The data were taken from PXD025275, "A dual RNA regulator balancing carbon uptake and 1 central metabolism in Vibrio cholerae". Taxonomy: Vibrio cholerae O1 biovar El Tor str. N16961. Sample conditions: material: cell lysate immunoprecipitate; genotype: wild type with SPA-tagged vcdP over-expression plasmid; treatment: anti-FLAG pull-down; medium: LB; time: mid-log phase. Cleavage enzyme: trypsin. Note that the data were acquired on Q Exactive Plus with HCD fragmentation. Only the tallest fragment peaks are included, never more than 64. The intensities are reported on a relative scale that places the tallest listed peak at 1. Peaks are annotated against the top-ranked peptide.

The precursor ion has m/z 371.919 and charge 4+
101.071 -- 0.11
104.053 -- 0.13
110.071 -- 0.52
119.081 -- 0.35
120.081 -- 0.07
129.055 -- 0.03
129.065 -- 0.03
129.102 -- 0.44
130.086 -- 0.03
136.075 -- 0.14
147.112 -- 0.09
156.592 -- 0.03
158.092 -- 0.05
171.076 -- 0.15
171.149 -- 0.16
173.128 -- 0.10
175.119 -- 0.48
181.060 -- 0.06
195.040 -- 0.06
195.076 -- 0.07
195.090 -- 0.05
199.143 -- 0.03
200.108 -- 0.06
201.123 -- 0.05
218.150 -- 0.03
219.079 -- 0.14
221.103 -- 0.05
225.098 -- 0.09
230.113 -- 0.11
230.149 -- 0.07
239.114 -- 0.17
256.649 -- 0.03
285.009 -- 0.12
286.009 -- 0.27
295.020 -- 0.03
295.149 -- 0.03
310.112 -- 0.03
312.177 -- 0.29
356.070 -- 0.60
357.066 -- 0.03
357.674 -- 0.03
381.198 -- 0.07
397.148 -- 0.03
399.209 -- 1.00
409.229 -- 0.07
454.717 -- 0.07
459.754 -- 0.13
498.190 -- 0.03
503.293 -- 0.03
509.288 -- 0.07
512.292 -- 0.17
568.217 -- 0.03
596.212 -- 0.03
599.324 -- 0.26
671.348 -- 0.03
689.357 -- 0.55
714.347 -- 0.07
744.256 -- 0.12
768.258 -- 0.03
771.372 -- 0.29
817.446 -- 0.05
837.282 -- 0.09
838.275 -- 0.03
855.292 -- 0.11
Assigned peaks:
- 101.07: imm(Q)
- 104.05: imm(M)
- 110.07: imm(H)
- 156.59: y2 2+
- 158.09: y1-NH3
- 173.13: int SL-CO
- 175.12: y1
- 200.11: y3 2+
- 201.12: int SL
- 221.10: int TH-H2O
- 225.10: int SH
- 230.11: b2
- 239.11: int TH
- 256.65: y4 2+
- 295.15: y2-NH3
- 310.11: int HGN[Deamidated]
- 312.18: y2
- 357.67: y6 2+
- 381.20: y3-H2O
- 397.15: int HGN[Deamidated]S
- 399.21: y3
- 454.72: y8 2+
- 512.29: y4
- 599.32: y5
- 714.35: y6
- 771.37: y7
Leading candidate: TQDMTHGN[Deamidated]SLSHR
Confidence: firm, 99%
Mods: deamidation on N8
Monoisotopic mass: 1483.6474 Da
Intensity explained: 49%
Bonds covered: 9 of 12
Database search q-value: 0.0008
Species: Vibrio cholerae
Observed mass: 1483.647 Da